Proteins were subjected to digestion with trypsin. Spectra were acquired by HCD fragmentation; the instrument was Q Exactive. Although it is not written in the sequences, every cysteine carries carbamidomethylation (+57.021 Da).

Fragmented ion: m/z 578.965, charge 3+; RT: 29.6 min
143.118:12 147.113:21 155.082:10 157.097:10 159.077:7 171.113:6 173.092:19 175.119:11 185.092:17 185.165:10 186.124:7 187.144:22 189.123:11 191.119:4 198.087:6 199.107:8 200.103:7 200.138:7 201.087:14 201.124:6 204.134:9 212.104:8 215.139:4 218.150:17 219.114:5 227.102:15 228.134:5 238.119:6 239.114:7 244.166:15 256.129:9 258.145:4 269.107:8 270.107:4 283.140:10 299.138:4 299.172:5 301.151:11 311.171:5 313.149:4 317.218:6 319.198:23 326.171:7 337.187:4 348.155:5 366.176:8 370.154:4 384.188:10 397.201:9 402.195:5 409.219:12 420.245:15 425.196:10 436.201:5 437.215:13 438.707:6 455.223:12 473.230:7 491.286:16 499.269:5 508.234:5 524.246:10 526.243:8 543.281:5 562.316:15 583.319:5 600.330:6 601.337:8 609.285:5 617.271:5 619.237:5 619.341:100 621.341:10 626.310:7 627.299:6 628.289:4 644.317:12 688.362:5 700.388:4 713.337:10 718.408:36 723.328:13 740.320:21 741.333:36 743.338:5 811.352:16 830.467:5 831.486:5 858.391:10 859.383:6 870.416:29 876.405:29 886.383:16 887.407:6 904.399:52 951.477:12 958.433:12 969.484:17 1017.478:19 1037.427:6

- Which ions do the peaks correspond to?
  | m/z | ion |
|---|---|
| 147.11 | y(1) +K |
| 218.15 | y(2) +A |
| 319.20 | y(3) +T |
| 420.25 | y(4) +T |
| 491.29 | y(5) +A |
| 562.32 | y(6) +A |
| 619.34 | y(7) +G |
| 718.41 | y(8) +V |
| 831.49 | y(9) +L |
| 157.10 | b(2) +GV |
| 425.20 | b(4) +MH |
| 526.24 | b(5) +T |
| 627.30 | b(6) +T |
| 741.33 | b(8) +GG |
| 904.40 | b(9) +Y |
| 1017.48 | b(10) +L |
| 200.14 | y(2)-H2O |
| 201.12 | y(2)-NH3 |
| 601.34 | y(7)-H2O |
| 508.23 | b(5)-H2O |
| 609.29 | b(6)-H2O |
| 723.33 | b(8)-H2O |
| 886.38 | b(9)-H2O |
| 397.20 | a(4) |
| 713.34 | a(8) |
| 876.41 | a(9) |
| 200.10 | int. GAA |
| 228.13 | int. VGA |
| 299.17 | int. VGAA |
| 301.15 | int. GAAT |
| 370.15 | int. MHT |

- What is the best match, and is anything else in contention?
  {"GVMHTTGGYLVGAATTAK": "almost certain"}

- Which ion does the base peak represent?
  At m/z 619.341 the ion is y(7), which denotes the last 7 residues (GAATTAK), charge 1+.

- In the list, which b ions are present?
  b2, b4, b5, b6, b8, b9 and b10.